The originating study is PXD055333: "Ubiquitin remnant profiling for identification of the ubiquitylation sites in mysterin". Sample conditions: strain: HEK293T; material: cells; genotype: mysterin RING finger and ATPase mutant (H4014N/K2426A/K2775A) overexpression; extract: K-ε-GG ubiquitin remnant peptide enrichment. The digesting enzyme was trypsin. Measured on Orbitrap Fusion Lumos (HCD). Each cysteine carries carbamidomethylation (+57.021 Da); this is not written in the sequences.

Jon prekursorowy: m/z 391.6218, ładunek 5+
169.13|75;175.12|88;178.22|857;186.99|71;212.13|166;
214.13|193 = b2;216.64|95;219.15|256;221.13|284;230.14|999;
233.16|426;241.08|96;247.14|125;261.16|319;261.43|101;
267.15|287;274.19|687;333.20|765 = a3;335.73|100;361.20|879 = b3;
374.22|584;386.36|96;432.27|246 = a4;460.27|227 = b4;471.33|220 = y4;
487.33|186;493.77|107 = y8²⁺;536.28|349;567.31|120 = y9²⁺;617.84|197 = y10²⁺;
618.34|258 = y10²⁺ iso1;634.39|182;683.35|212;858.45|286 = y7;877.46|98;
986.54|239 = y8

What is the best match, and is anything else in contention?
#1 RGFVFITFKEEEPVKK, near certain

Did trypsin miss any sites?
3, located after R1, K9 and K15.

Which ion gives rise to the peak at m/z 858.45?
The annotation at m/z 858.45 is y7, which stands for the last 7 residues (EEEPVKK), charge 1+.

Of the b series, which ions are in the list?
b2, b3 and b4.

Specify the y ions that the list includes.
y4, y7, y8, y9 and y10.